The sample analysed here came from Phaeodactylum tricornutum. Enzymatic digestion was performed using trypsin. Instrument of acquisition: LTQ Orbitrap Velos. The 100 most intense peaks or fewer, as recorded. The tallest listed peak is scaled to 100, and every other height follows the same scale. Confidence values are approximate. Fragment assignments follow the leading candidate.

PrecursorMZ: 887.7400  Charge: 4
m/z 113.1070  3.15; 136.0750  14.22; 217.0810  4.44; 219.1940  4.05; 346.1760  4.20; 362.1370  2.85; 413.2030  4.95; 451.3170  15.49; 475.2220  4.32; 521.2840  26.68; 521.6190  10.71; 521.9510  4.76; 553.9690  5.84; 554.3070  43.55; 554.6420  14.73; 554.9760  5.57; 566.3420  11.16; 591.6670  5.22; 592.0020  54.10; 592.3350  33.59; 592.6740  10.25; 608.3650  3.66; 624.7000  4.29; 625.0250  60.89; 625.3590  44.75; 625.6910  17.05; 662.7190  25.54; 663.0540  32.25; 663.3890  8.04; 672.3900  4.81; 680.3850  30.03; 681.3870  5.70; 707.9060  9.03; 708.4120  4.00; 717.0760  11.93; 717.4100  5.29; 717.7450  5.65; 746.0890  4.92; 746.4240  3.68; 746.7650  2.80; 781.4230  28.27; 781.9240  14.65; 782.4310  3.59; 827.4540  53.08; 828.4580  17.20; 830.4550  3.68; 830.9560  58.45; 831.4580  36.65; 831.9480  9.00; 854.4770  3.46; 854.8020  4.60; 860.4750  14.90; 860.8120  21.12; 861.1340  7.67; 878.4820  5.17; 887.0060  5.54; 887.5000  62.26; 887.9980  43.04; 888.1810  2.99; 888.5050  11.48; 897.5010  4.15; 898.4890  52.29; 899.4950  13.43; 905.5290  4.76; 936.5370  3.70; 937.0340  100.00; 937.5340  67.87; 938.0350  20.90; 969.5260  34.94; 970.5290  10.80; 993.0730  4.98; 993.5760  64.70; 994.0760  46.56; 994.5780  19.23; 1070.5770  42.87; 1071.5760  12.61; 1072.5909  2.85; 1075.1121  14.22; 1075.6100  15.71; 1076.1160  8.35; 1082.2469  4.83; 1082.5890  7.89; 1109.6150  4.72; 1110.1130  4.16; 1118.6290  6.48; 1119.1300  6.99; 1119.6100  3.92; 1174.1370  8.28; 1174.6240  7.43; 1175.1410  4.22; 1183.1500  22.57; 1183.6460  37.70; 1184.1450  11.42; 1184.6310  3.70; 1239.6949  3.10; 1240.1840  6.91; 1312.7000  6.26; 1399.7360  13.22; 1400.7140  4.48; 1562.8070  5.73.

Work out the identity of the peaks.
mz,ion
451.3170,y1
566.3420,y2
680.3850,y3
827.4540,y4
898.4890,y5
969.5260,y6
1070.5770,y7
1183.6460,y8
1312.7000,y9
1399.7360,y10
1562.8070,y11
608.3650,b10(2+)
672.3900,b12(2+)
707.9060,b13(2+)
781.4230,b14(2+)
830.9560,b15(2+)
937.0340,b17(2+)
993.5760,b18(2+)
1075.1121,b19(2+)
1118.6290,b20(2+)
1183.1500,b21(2+)
1239.6949,b22(2+)
878.4820,b16-H2O(2+)
1109.6150,b20-H2O(2+)
1174.1370,b21-H2O(2+)
1174.6240,b21-NH3(2+)
217.0810,int SE
136.0750,imm Y
113.1070,tag reporter
681.3870,y3+i
708.4120,b13(2+)+i
781.9240,b14(2+)+i
782.4310,b14(2+)+2i
828.4580,y4+i
831.4580,b15(2+)+i
899.4950,y5+i
937.5340,b17(2+)+i
938.0350,b17(2+)+2i
970.5290,y6+i
994.0760,b18(2+)+i
994.5780,b18(2+)+2i
1071.5760,y7+i
1075.6100,b19(2+)+i
1076.1160,b19(2+)+2i
1110.1130,b20-H2O(2+)+i
1119.1300,b20(2+)+i

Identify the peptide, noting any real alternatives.
[+304.2054]-GAGANALRTVGAAM[+15.9949]VLVLYSEITAAFNDK[+304.2054]
Match probability: 99%
Could also be: none

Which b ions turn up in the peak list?
b10, b12, b13, b14, b15, b17, b18, b19, b20, b21 and b22.

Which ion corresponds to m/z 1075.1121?
The m/z 1075.1121 peak is b19(2+), meaning the first 19 residues (GAGANALRTVGAAMVLVLY), charge 2+.